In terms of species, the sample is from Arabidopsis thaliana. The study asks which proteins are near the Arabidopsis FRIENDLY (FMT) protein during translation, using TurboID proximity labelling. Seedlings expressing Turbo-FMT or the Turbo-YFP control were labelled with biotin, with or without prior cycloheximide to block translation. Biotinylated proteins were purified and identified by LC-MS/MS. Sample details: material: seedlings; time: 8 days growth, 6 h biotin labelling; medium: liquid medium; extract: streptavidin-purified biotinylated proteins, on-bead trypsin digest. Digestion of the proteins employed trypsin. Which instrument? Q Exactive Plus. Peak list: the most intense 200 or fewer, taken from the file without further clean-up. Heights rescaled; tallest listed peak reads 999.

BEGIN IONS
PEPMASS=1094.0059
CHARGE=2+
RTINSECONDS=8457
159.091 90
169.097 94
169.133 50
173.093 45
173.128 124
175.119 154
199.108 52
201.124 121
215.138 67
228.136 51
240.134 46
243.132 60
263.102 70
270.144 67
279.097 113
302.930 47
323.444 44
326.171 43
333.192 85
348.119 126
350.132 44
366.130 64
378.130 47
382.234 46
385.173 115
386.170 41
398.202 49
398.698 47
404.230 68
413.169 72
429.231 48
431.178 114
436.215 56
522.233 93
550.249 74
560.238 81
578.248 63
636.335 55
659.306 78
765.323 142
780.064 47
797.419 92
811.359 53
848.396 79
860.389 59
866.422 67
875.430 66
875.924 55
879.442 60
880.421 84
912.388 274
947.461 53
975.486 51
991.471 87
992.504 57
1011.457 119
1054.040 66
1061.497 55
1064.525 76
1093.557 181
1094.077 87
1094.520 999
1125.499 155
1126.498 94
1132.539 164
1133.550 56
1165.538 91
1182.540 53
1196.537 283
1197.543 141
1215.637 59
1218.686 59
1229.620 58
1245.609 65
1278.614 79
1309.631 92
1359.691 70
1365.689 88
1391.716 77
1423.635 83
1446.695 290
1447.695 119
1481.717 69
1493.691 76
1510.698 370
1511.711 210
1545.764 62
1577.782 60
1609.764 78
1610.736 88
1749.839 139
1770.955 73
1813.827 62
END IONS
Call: SLDDFVSNLANVFNEAM[Oxidation]ER
Estimated confidence: very high
Molecular formula: C93H143N25O34S
Matched intensity: 43%
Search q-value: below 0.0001
Precursor neutral mass: 2185.997 Da
Order not shown by the fragments: S1-L2, S7-N8, N14-E15, A16-E18
Marked peaks: y13 1510.698, y13-CH4SO 1446.695, y10 1196.537, y7 912.388, y13 isotope 1511.711, y10-CH4SO 1132.539, y9 1125.499, y1 175.119, y6 765.323, y10 isotope 1197.543, a2 173.128, b2 201.124, y8 1011.457, y13-CH4SO isotope 1447.695, b4 431.178, y9 isotope 1126.498, y4 522.233, y11 1309.631, b9 991.471, b5-H2O 560.238, y7-CH4SO 848.396, b6-H2O 659.306, y14 1609.764, a5 550.249, b4-H2O 413.169, b5 578.248, y14-CH4SO 1545.764, y10-CH4SO isotope 1133.550, y9-CH4SO 1061.497, y8-CH4SO 947.461, int. DDF 378.130